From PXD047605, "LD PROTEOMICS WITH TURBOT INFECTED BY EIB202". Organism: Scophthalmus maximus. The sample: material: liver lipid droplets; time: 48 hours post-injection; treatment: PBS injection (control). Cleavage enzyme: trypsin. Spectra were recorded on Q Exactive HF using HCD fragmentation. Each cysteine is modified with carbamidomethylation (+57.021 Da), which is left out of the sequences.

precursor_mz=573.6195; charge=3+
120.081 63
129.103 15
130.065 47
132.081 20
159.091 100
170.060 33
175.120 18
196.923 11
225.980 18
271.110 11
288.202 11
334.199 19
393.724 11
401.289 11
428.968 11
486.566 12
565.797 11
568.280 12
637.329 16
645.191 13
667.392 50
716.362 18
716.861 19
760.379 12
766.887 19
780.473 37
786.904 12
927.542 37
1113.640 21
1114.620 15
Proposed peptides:
1. WTGTCWFIHELLR | 99%
Mods: only the fixed ones
Formula: C81H115N21O19S
Theoretical neutral mass: 1717.8399 Da
Error: -1.9 ppm
Intensity explained: 59%
Bonds covered: 9 of 12
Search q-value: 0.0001
Measured neutral mass: 1717.837 Da
Fragment matches: 175.120 y1, 288.202 y2, 401.289 y3, 667.392 y5, 334.199 y5^2, 780.473 y6, 927.542 y7, 637.329 y9^2, 716.362 y11^2, 766.887 y12^2, 120.081 F immonium, 159.091 W immonium, 716.861 y11^2 M+1